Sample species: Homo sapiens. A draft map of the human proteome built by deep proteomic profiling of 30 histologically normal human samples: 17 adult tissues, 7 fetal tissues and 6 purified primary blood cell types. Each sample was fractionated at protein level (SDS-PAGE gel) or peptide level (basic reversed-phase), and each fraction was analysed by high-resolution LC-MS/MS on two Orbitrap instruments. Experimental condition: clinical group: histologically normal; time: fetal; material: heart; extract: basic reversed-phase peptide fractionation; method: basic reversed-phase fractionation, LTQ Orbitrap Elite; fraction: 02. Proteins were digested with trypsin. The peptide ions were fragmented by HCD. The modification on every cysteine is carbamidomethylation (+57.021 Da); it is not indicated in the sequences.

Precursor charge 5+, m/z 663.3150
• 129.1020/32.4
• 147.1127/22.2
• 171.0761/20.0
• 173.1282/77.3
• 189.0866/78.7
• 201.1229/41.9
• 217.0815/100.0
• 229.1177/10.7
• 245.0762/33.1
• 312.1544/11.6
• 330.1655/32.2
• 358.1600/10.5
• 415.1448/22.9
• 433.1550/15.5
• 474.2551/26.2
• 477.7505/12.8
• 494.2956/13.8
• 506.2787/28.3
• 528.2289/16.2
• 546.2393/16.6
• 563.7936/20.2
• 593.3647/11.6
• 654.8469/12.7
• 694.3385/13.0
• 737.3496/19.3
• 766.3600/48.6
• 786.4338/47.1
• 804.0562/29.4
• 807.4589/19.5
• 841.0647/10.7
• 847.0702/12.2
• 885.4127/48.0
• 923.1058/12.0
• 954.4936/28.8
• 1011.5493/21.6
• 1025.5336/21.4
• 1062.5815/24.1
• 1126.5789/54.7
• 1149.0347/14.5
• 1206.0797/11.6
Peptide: SESELIDELSEDFDRSECKEKPSKPTEK, strong
Precursor mass error: +1.1 ppm; Backbone bonds with an ion: 12 of 27; Protein: Calpastatin (CAST, P20810); Location: 364-391; Taxon: Homo sapiens; Order not fixed by the main ion series: S1-E2, S3-E4, D12-K21, P22-K24, P25-E27
Annotation:
b2: 217.0815
a2: 189.0866
int LS-CO: 173.1282
y19^3: 766.3600
y22^3: 885.4127
y7: 786.4338
int LS: 201.1229
int DE: 245.0762
y1-H2O: 129.1020
int SEL: 330.1655
y20^3: 804.0562
y4: 474.2551
b4-H2O: 415.1448
y1: 147.1127
y18^3: 737.3496
b5: 546.2393
b5-H2O: 528.2289
b4: 433.1550
y19^2: 1149.0347
y17^3: 694.3385
y21^3: 847.0702
y23^3: 923.1058
int SEL-H2O: 312.1544
y4-NH3^2: 229.1177
int IDE: 358.1600